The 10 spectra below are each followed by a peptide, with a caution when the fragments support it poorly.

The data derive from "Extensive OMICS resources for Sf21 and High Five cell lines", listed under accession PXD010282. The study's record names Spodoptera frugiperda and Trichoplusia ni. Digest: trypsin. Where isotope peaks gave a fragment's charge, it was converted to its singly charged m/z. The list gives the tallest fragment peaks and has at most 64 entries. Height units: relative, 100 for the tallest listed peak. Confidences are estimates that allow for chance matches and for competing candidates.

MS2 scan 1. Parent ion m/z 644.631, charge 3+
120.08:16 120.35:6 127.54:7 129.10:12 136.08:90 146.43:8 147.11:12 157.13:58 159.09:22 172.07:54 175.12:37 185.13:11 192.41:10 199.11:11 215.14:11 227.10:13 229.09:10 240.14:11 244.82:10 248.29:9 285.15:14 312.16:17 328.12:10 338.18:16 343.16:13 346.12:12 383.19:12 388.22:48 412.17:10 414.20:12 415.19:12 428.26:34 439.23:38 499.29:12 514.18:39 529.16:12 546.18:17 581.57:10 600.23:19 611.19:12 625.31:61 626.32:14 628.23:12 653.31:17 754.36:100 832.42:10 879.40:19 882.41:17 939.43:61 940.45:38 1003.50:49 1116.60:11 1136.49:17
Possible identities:
#1 AINDLTDSYGQEWTYR (prob. 99%)
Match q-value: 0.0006
Measured neutral mass: 1930.871 Da
Order not shown by the fragments: A1-I2, N3-D4, L5-Y9
Assignments:
120.08 16 ?
120.35 6 ?
127.54 7 ?
129.10 12 ?
136.08 90 imm. Y
146.43 8 ?
147.11 12 ?
157.13 58 a(2)
159.09 22 imm. W
172.07 54 ?
175.12 37 y(1)
185.13 11 b(2)
192.41 10 ?
199.11 11 ?
215.14 11 internal LT
227.10 13 ?
229.09 10 ?
240.14 11 ?
244.82 10 ?
248.29 9 ?
285.15 14 ?
312.16 17 ?
328.12 10 ?
338.18 16 y(2)
343.16 13 internal IND
346.12 12 ?
383.19 12 ?
388.22 48 ?
412.17 10 ?
414.20 12 b(4)
415.19 12 ?
428.26 34 ?
439.23 38 y(3)
499.29 12 ?
514.18 39 ?
529.16 12 ?
546.18 17 ?
581.57 10 ?
600.23 19 ?
611.19 12 ?
625.31 61 y(4)
626.32 14 ?
628.23 12 ?
653.31 17 ?
754.36 100 y(5)
832.42 10 ?
879.40 19 ?
882.41 17 y(6)
939.43 61 y(7)
940.45 38 ?
1003.50 49 ?
1116.60 11 ?
1136.49 17 ?

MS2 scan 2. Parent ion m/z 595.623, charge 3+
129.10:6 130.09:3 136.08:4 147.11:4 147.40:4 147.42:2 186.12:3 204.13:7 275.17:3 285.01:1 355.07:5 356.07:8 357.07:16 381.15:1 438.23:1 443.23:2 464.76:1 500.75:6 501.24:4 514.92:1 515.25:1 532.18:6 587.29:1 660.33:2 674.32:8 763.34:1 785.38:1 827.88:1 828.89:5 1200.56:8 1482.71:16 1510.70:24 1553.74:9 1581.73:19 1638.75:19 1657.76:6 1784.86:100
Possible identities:
#1 IEGARSRDDAEFYAGK (prob. 90%)
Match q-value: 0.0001
Protein match: Large ribosomal subunit protein eL33 (LOC113493012, A0A7E5VE68)
Measured neutral mass: 1783.847 Da
Order not shown by the fragments: I1-D8, A10-E11
Assignments:
129.10 6 y(1)-H2O
130.09 3 y(1)-NH3
136.08 4 imm. Y
147.11 4 y(1)
147.40 4 ?
147.42 2 ?
186.12 3 y(2)-H2O
204.13 7 y(2)
275.17 3 y(3)
285.01 1 ?
355.07 5 ?
356.07 8 ?
357.07 16 ?
381.15 1 ?
438.23 1 y(4)
443.23 2 b(8)²⁺
464.76 1 ?
500.75 6 b(9)²⁺
501.24 4 ?
514.92 1 ?
515.25 1 ?
532.18 6 ?
587.29 1 ?
660.33 2 ?
674.32 8 b(12)²⁺
763.34 1 y(14)-NH3²⁺
785.38 1 y(7)
827.88 1 y(15)-NH3²⁺
828.89 5 ?
1200.56 8 b(11)
1482.71 16 ?
1510.70 24 b(13)
1553.74 9 a(14)
1581.73 19 b(14)
1638.75 19 b(15)
1657.76 6 ?
1784.86 100 precursor

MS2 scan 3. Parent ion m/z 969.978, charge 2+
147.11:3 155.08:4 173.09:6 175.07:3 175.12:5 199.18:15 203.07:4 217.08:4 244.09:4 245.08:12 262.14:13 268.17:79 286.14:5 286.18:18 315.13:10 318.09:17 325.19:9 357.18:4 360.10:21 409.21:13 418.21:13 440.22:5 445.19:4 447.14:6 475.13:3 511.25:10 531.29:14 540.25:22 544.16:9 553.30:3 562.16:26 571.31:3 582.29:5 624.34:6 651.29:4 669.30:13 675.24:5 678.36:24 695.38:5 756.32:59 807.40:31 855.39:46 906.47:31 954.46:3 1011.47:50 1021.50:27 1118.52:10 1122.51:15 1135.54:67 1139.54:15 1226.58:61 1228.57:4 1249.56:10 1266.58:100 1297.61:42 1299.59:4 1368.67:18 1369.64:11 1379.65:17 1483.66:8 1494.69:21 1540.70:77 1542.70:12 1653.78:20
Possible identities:
#1 ATIIGDAASQGVVSEMFDK (prob. 99%)
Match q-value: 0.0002
Protein match: Trafficking protein particle complex subunit 11 (LOC113505279, A0A7E5WSD9)
Measured neutral mass: 1937.941 Da
Order not shown by the fragments: A1-T2
Assignments:
147.11 3 y(1)
155.08 4 b(2)-H2O
173.09 6 b(2)
175.07 3 ?
175.12 5 ?
199.18 15 ?
203.07 4 ?
217.08 4 internal SE
244.09 4 internal GDA
245.08 12 ?
262.14 13 y(2)
268.17 79 b(3)-H2O
286.14 5 internal IGD
286.18 18 b(3)
315.13 10 internal GDAA
318.09 17 ?
325.19 9 ?
357.18 4 internal IGDA
360.10 21 ?
409.21 13 y(3)
418.21 13 ?
440.22 5 ?
445.19 4 ?
447.14 6 ?
475.13 3 ?
511.25 10 ?
531.29 14 ?
540.25 22 y(4)
544.16 9 ?
553.30 3 b(6)-H2O
562.16 26 ?
571.31 3 b(6)
582.29 5 ?
624.34 6 b(7)-H2O
651.29 4 y(5)-H2O
669.30 13 y(5)
675.24 5 ?
678.36 24 ?
695.38 5 b(8)-H2O
756.32 59 y(6)
807.40 31 ?
855.39 46 y(7)
906.47 31 ?
954.46 3 y(8)
1011.47 50 y(9)
1021.50 27 ?
1118.52 10 ?
1122.51 15 y(10)-NH3
1135.54 67 ?
1139.54 15 y(10)
1226.58 61 y(11)
1228.57 4 ?
1249.56 10 ?
1266.58 100 ?
1297.61 42 y(12)
1299.59 4 ?
1368.67 18 y(13)
1369.64 11 ?
1379.65 17 ?
1483.66 8 y(14)
1494.69 21 ?
1540.70 77 y(15)
1542.70 12 ?
1653.78 20 y(16)

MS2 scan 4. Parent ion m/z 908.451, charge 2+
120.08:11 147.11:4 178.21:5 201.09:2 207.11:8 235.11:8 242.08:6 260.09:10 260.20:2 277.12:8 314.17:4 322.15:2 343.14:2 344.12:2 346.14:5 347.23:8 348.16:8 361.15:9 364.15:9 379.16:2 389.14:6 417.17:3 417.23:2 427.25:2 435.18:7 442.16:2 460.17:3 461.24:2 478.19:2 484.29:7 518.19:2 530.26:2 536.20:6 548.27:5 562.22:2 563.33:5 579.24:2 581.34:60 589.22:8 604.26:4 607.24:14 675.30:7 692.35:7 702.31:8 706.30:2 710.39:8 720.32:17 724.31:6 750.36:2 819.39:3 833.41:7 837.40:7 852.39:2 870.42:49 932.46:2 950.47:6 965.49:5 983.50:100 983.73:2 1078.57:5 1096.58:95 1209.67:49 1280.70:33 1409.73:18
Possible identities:
#1 GDSFEALILC[Carbamidomethyl]EPHSLK (prob. 99%)
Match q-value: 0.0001
Protein match: Galectin (LOC113507075, A0A7E5WXZ8)
Measured neutral mass: 1814.887 Da
Order not shown by the fragments: G1-S3
Assignments:
120.08 11 imm. F
147.11 4 y(1)
178.21 5 ?
201.09 2 internal EA
207.11 8 internal SF-CO
235.11 8 internal SF
242.08 6 b(3)-H2O
260.09 10 b(3)
260.20 2 y(2)
277.12 8 internal FE
314.17 4 internal EAL
322.15 2 internal PHS
343.14 2 ?
344.12 2 ?
346.14 5 internal SFE-H2O
347.23 8 y(3)
348.16 8 internal FEA
361.15 9 ?
364.15 9 internal SFE
379.16 2 ?
389.14 6 b(4)-H2O
417.17 3 ?
417.23 2 ?
427.25 2 internal EALI
435.18 7 ?
442.16 2 ?
460.17 3 ?
461.24 2 internal FEAL
478.19 2 ?
484.29 7 y(4)
518.19 2 b(5)-H2O
530.26 2 ?
536.20 6 b(5)
548.27 5 ?
562.22 2 ?
563.33 5 y(5)-H2O
579.24 2 a(6)
581.34 60 y(5)
589.22 8 b(6)-H2O
604.26 4 ?
607.24 14 b(6)
675.30 7 ?
692.35 7 ?
702.31 8 b(7)-H2O
706.30 2 ?
710.39 8 y(6)
720.32 17 b(7)
724.31 6 ?
750.36 2 ?
819.39 3 ?
833.41 7 b(8)
837.40 7 ?
852.39 2 ?
870.42 49 y(7)
932.46 2 ?
950.47 6 ?
965.49 5 y(8)-H2O
983.50 100 y(8)
983.73 2 ?
1078.57 5 y(9)-H2O
1096.58 95 y(9)
1209.67 49 y(10)
1280.70 33 y(11)
1409.73 18 y(12)

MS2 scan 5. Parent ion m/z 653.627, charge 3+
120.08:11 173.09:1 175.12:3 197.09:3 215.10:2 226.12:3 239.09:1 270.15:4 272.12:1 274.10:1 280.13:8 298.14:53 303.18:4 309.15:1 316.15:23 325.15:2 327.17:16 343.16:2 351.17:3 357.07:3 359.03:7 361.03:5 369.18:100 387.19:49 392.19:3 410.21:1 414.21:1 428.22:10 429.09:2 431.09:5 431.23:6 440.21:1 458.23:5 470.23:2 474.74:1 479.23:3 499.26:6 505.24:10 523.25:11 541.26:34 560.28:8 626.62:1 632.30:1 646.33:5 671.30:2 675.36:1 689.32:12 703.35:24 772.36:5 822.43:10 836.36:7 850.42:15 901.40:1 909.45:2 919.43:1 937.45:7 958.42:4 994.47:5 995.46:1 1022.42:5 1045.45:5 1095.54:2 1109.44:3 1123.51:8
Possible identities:
#1 RVNEFGFSGEM[Oxidation]EEQQR (prob. 99%)
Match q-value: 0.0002
Protein match: Cleft lip and palate transmembrane protein 1 homolog (LOC113497768, A0A7E5VY64)
Measured neutral mass: 1957.859 Da
Order not shown by the fragments: R1-E4
Assignments:
120.08 11 b(2)-NH3²⁺
173.09 1 ?
175.12 3 y(1)
197.09 3 ?
215.10 2 ?
226.12 3 ?
239.09 1 ?
270.15 4 ?
272.12 1 ?
274.10 1 internal SGE
280.13 8 ?
298.14 53 ?
303.18 4 y(2)
309.15 1 ?
316.15 23 ?
325.15 2 internal VNE-H2O
327.17 16 ?
343.16 2 internal VNE
351.17 3 ?
357.07 3 ?
359.03 7 ?
361.03 5 ?
369.18 100 ?
387.19 49 ?
392.19 3 ?
410.21 1 ?
414.21 1 y(3)-NH3
428.22 10 ?
429.09 2 ?
431.09 5 ?
431.23 6 y(3)
440.21 1 ?
458.23 5 ?
470.23 2 ?
474.74 1 ?
479.23 3 ?
499.26 6 b(4)
505.24 10 ?
523.25 11 ?
541.26 34 ?
560.28 8 y(4)
626.62 1 ?
632.30 1 ?
646.33 5 b(5)
671.30 2 y(5)-H2O
675.36 1 a(6)
689.32 12 y(5)
703.35 24 b(6)
772.36 5 y(6)-CH4SO
822.43 10 a(7)
836.36 7 y(6)
850.42 15 b(7)
901.40 1 y(7)-CH4SO
909.45 2 ?
919.43 1 b(8)-H2O
937.45 7 b(8)
958.42 4 y(8)-CH4SO
994.47 5 b(9)
995.46 1 ?
1022.42 5 y(8)
1045.45 5 ?
1095.54 2 ?
1109.44 3 ?
1123.51 8 b(10)

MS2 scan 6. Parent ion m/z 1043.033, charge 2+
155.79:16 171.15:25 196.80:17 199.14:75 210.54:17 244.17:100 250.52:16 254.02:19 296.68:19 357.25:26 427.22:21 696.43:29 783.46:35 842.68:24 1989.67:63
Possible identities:
#1 VVLSSSDEEEQVSPEIIPK (prob. 90%)
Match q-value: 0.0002
Protein match: Transcription termination factor 2 (LOC113504924, A0A7E5WR48)
Measured neutral mass: 2084.051 Da
Order not shown by the fragments: L3-V12, P14-I16, P18-K19
Assignments:
155.79 16 ?
171.15 25 a(2)
196.80 17 ?
199.14 75 b(2)
210.54 17 ?
244.17 100 y(2)
250.52 16 ?
254.02 19 ?
296.68 19 ?
357.25 26 y(3)
427.22 21 internal SPEI
696.43 29 y(6)
783.46 35 y(7)
842.68 24 ?
1989.67 63 ?

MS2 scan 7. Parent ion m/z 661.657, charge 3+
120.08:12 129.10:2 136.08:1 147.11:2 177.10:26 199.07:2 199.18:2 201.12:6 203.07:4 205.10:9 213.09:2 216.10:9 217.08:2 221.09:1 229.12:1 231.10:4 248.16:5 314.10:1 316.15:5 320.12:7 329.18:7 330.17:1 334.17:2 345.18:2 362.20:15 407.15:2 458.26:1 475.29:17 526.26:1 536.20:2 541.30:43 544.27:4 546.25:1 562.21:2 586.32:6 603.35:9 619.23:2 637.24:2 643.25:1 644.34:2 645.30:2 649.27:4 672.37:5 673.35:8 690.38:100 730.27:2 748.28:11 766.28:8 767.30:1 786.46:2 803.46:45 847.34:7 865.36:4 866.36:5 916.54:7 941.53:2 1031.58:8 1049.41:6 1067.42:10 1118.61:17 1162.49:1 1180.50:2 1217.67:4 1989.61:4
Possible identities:
#1 GFDSETEVSDLISQLNTK (prob. 99%)
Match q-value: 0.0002
Protein match: DNA repair protein RAD50 (LOC113498435, A0A7E5W0S4)
Measured neutral mass: 1981.949 Da
Order not shown by the fragments: G1-F2
Assignments:
120.08 12 imm. F
129.10 2 y(1)-H2O
136.08 1 ?
147.11 2 y(1)
177.10 26 a(2)
199.07 2 internal SE-H2O
199.18 2 ?
201.12 6 internal IS
203.07 4 internal DS
205.10 9 b(2)
213.09 2 internal ET-H2O
216.10 9 internal SQ
217.08 2 internal SE
221.09 1 ?
229.12 1 internal EV
231.10 4 internal ET
248.16 5 y(2)
314.10 1 ?
316.15 5 internal EVS
320.12 7 b(3)
329.18 7 internal ISQ
330.17 1 internal TEV
334.17 2 ?
345.18 2 y(3)-NH3
362.20 15 y(3)
407.15 2 b(4)
458.26 1 y(4)-NH3
475.29 17 y(4)
526.26 1 ?
536.20 2 b(5)
541.30 43 ?
544.27 4 ?
546.25 1 ?
562.21 2 ?
586.32 6 y(5)-NH3
603.35 9 y(5)
619.23 2 b(6)-H2O
637.24 2 b(6)
643.25 1 ?
644.34 2 ?
645.30 2 ?
649.27 4 ?
672.37 5 y(6)-H2O
673.35 8 y(6)-NH3
690.38 100 y(6)
730.27 2 ?
748.28 11 b(7)-H2O
766.28 8 b(7)
767.30 1 ?
786.46 2 ?
803.46 45 y(7)
847.34 7 b(8)-H2O
865.36 4 b(8)
866.36 5 ?
916.54 7 y(8)
941.53 2 ?
1031.58 8 y(9)
1049.41 6 b(10)-H2O
1067.42 10 b(10)
1118.61 17 y(10)
1162.49 1 b(11)-H2O
1180.50 2 b(11)
1217.67 4 y(11)
1989.61 4 ?

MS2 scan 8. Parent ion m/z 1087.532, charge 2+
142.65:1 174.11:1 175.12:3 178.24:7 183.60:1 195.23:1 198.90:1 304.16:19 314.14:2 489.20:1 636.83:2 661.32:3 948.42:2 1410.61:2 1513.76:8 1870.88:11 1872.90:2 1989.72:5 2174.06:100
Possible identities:
#1 ATIAQLLDEDRTADELDER (prob. 60%)
#2 something unlisted (prob. 40%)
Measured neutral mass: 2173.049 Da
Assignments:
142.65 1 ?
174.11 1 ?
175.12 3 y(1)
178.24 7 ?
183.60 1 ?
195.23 1 ?
198.90 1 ?
304.16 19 y(2)
314.14 2 ?
489.20 1 ?
636.83 2 ?
661.32 3 y(5)
948.42 2 y(8)
1410.61 2 ?
1513.76 8 b(14)
1870.88 11 b(17)
1872.90 2 ?
1989.72 5 ?
2174.06 100 precursor

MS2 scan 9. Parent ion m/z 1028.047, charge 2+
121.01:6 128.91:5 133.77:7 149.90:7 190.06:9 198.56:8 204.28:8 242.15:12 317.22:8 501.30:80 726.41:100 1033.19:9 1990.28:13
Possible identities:
#1 IQFGEASQQQIVPQPSIGK (prob. 60%)
#2 something unlisted (prob. 40%)
Measured neutral mass: 2054.079 Da
Assignments:
121.01 6 ?
128.91 5 ?
133.77 7 ?
149.90 7 ?
190.06 9 ?
198.56 8 ?
204.28 8 ?
242.15 12 b(2)
317.22 8 y(3)
501.30 80 y(5)
726.41 100 y(7)
1033.19 9 ?
1990.28 13 ?

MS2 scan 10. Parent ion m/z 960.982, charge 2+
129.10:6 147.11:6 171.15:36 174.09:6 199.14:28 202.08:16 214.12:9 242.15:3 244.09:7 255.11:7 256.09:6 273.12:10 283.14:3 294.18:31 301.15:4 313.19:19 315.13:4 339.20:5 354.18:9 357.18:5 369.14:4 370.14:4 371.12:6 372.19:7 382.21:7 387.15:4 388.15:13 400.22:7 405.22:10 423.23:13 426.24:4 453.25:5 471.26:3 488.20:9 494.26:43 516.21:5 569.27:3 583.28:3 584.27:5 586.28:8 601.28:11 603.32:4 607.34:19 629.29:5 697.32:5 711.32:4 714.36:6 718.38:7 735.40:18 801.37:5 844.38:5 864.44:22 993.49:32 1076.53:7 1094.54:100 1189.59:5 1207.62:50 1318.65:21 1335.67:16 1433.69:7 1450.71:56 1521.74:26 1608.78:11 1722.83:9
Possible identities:
#1 VVNSADQLTEEQIAEFK (prob. 99%)
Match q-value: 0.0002
Protein match: Calmodulin isoform X1 (LOC113505800, A0A7E5WVW2)
Measured neutral mass: 1919.949 Da
Order not shown by the fragments: none
Assignments:
129.10 6 y(1)-H2O
147.11 6 y(1)
171.15 36 a(2)
174.09 6 internal NS-CO
199.14 28 b(2)
202.08 16 internal NS
214.12 9 internal VN
242.15 3 internal QL
244.09 7 internal DQ
255.11 7 internal NSA-H2O
256.09 6 ?
273.12 10 internal NSA
283.14 3 internal VNS-H2O
294.18 31 y(2)
301.15 4 internal VNS
313.19 19 b(3)
315.13 4 internal ADQ
339.20 5 ?
354.18 9 ?
357.18 5 internal DQL
369.14 4 internal EEQ-H2O
370.14 4 ?
371.12 6 ?
372.19 7 internal VNSA
382.21 7 b(4)-H2O
387.15 4 internal EEQ
388.15 13 internal NSAD
400.22 7 b(4)
405.22 10 y(3)-H2O
423.23 13 y(3)
426.24 4 ?
453.25 5 b(5)-H2O
471.26 3 b(5)
488.20 9 internal TEEQ
494.26 43 y(4)
516.21 5 ?
569.27 3 ?
583.28 3 ?
584.27 5 ?
586.28 8 b(6)
601.28 11 ?
603.32 4 ?
607.34 19 y(5)
629.29 5 ?
697.32 5 b(7)-NH3
711.32 4 ?
714.36 6 ?
718.38 7 y(6)-NH3
735.40 18 y(6)
801.37 5 ?
844.38 5 ?
864.44 22 y(7)
993.49 32 y(8)
1076.53 7 y(9)-H2O
1094.54 100 y(9)
1189.59 5 ?
1207.62 50 y(10)
1318.65 21 y(11)-NH3
1335.67 16 y(11)
1433.69 7 y(12)-NH3
1450.71 56 y(12)
1521.74 26 y(13)
1608.78 11 y(14)
1722.83 9 y(15)